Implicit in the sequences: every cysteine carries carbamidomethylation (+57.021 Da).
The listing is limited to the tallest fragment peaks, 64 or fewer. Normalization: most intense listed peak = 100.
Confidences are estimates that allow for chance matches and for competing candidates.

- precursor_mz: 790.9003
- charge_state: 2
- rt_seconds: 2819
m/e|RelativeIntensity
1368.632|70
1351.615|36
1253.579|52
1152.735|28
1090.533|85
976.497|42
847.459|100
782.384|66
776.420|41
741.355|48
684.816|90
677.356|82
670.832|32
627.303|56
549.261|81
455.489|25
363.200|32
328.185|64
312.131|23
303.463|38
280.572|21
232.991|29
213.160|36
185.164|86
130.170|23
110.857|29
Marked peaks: {"363.200": "y3 +STR", "549.261": "y5 +GE", "677.356": "y6 +K", "776.420": "y7 +V", "847.459": "y8 +A", "976.497": "y9 +E", "1090.533": "y10 +N", "627.303": "y11 2+ +Y", "1368.632": "y12 +D", "684.816": "y12 2+", "741.355": "y13 2+ +I", "213.160": "b2 +VI", "328.185": "b3 +D", "1351.615": "y12-NH3", "185.164": "a2", "782.384": "prec-NH3 2+"}
Candidates:
#1 VIDYNEAVKGESTR, very high
Chemical formula: C67H109N19O25
Monoisotopic mass: 1579.7842 Da
Precursor mass error: +1.2 ppm
Explained intensity: 77%
Observed mass: 1579.786 Da
Order not fixed by the main ion series: G10-E11, S12-R14

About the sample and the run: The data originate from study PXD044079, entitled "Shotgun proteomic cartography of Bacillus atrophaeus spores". This one is from Bacillus atrophaeus ATCC 9372. The sample: strain: ATCC 9372; material: spores; extract: SDS-PAGE single band, trypsin digest. Digestion was done with trypsin. What were the spectra measured on? Q Exactive HF.